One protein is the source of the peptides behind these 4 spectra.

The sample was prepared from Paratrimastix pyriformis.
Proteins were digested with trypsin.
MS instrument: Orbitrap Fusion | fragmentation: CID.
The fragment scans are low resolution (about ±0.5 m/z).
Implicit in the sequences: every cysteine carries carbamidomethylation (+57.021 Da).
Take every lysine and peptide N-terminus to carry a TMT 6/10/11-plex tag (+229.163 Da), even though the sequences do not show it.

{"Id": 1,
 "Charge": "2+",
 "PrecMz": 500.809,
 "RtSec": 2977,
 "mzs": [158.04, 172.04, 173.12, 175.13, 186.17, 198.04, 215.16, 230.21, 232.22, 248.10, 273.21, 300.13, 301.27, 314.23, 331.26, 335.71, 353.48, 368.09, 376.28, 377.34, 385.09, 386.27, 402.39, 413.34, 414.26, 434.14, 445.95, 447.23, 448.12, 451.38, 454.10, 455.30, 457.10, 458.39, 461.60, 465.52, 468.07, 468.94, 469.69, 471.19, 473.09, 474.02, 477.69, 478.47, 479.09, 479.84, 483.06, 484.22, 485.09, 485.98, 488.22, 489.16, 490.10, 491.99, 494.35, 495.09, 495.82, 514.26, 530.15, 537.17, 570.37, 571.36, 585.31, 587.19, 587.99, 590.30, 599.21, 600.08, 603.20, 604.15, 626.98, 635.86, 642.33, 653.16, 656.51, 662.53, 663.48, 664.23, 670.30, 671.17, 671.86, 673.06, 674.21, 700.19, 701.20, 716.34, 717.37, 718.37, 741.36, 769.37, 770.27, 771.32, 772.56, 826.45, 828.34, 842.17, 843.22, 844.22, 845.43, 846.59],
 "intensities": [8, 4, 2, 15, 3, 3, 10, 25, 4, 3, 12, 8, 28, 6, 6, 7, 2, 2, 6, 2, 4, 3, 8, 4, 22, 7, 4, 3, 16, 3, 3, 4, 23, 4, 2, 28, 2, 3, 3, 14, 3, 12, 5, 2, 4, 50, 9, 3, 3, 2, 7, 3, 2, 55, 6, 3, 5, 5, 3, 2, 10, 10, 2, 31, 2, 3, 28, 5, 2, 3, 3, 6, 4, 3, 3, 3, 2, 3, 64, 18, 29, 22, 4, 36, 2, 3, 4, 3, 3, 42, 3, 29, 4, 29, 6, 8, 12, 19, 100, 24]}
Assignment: ALGQAVGR
Certainty: 99%
Lower-ranked matches: none
Fragment ions: 158.04: y1-NH3 | 175.13: y1 | 273.21: a1 | 301.27: b1 | 331.26: y3 | 414.26: b2 | 471.19: b3 | 491.99: precursor-H2O^2 | 530.15: y5 | 587.19: y6 | 587.99: y6 iso1 | 599.21: b4 | 600.08: b4 iso1 | 670.30: b5 | 671.17: b5 iso1 | 700.19: y7 | 701.20: y7 iso1 | 769.37: b6 | 770.27: b6 iso1 | 826.45: b7

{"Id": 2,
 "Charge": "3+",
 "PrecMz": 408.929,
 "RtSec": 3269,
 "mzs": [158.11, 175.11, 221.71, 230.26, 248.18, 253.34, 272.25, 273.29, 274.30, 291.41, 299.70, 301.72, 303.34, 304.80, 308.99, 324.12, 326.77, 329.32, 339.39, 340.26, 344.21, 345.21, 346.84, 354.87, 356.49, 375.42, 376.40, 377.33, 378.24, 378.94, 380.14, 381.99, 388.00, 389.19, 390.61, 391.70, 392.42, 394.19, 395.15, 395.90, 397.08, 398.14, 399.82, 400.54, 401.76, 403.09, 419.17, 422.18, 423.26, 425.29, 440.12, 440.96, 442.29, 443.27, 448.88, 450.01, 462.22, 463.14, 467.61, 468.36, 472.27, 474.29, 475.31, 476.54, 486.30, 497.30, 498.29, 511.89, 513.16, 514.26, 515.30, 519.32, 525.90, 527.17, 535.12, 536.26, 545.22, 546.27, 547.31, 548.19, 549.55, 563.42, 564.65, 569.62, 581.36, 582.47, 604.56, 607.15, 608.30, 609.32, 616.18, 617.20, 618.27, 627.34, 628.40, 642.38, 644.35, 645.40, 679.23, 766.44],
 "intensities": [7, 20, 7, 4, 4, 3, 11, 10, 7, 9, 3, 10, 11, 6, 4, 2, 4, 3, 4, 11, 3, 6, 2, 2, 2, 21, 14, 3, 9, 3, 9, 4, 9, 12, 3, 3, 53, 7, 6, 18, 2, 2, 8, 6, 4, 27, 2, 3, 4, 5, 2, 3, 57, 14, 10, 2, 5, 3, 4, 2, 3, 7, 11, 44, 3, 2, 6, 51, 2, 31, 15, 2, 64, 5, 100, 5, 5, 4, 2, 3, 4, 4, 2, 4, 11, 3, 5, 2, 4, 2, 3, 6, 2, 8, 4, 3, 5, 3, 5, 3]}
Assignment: VNALRPAVR
Certainty: 99%
Lower-ranked matches: none
Fragment ions: 175.11: y1 | 329.32: b1 | 345.21: y3 | 392.42: b5^2 | 403.09: precursor-H2O^3 | 442.29: y4 | 448.88: y8^2 | 476.54: b7^2 | 514.26: b3 | 525.90: b8^2 | 581.36: y5-NH3 | 582.47: y5-NH3 iso1 | 627.34: b4 | 628.40: b4 iso1

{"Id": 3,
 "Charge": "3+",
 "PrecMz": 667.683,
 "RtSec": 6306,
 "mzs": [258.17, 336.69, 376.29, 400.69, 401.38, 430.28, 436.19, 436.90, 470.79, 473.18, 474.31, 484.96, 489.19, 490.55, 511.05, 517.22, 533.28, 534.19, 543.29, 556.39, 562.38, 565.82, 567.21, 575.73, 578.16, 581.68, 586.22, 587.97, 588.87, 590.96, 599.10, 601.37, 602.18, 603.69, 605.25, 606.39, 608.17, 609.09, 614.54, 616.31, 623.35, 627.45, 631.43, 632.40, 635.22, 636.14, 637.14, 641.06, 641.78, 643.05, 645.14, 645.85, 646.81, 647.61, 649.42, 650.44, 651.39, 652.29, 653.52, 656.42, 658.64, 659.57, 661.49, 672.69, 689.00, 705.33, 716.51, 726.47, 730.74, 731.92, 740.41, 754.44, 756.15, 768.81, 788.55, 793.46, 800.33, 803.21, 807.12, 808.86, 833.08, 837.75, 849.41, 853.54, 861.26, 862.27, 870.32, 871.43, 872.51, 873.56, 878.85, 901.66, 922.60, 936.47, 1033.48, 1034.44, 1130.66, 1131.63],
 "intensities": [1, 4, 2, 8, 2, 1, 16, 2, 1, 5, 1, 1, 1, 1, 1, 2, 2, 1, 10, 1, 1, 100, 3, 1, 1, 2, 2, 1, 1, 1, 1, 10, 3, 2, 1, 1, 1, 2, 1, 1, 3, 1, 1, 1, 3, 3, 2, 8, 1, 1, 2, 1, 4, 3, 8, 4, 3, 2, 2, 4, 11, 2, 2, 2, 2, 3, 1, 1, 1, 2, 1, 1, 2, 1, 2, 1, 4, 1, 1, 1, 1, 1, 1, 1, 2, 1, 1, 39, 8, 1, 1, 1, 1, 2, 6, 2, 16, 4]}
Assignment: EALEQAPPPVCELYR
Certainty: 99%
Lower-ranked matches: none
Fragment ions: 436.19: b6^2 | 543.29: b3 | 565.82: y9^2 | 601.37: y10^2 | 656.42: y11-H2O^2 | 800.33: b5 | 871.43: b6 | 872.51: b6 iso1 | 1033.48: y8 | 1034.44: y8 iso1 | 1130.66: y9 | 1131.63: y9 iso1

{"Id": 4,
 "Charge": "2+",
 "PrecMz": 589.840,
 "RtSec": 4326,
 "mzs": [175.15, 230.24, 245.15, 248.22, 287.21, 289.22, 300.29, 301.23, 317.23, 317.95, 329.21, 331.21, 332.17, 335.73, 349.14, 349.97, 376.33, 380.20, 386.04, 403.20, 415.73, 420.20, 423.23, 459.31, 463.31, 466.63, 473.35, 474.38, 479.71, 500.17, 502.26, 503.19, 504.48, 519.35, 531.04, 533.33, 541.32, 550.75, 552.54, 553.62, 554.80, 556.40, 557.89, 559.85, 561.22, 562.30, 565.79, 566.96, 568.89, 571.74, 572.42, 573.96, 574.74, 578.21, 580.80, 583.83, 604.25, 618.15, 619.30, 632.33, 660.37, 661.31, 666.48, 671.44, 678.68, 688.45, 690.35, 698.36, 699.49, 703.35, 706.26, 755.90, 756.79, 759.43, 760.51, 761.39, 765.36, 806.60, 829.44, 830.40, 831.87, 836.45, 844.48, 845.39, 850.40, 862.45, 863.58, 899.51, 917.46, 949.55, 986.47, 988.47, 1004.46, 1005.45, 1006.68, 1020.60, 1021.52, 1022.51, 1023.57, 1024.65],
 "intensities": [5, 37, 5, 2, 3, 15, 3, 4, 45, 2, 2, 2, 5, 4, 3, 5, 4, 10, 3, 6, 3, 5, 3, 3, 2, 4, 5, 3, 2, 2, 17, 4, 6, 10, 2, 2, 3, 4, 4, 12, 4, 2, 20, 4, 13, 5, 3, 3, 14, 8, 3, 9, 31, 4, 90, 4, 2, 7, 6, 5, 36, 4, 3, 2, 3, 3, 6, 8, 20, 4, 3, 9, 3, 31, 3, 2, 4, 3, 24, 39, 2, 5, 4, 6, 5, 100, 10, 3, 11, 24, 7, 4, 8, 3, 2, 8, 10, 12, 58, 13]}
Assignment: SPFVVASSR
Certainty: 99%
Lower-ranked matches: none
Fragment ions: 175.15: y1 | 289.22: a1 | 317.23: b1 | 332.17: y3-NH3 | 349.14: y3 | 403.20: y4-NH3 | 420.20: y4 | 502.26: y5-NH3 | 503.19: y5-NH3 iso1 | 519.35: y5 | 533.33: a3 | 561.22: b3 | 562.30: b3 iso1 | 580.80: precursor-H2O^2 | 660.37: b4 | 661.31: b4 iso1 | 759.43: b5 | 760.51: b5 iso1 | 765.36: y7 | 830.40: b6 | 844.48: y8-H2O | 845.39: y8-NH3 | 862.45: y8 | 863.58: y8 iso1 | 899.51: b7-H2O | 917.46: b7 | 986.47: b8-H2O | 1004.46: b8 | 1005.45: b8 iso1

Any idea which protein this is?
Uncharacterized protein (PAPYR_3244, A0ABQ8UN42).

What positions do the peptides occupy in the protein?
SPFVVASSR (95-103), EALEQAPPPVCELYR (839-853), ALGQAVGR (1040-1047), VNALRPAVR (1060-1068).

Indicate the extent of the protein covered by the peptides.
41/1155 residues (4%).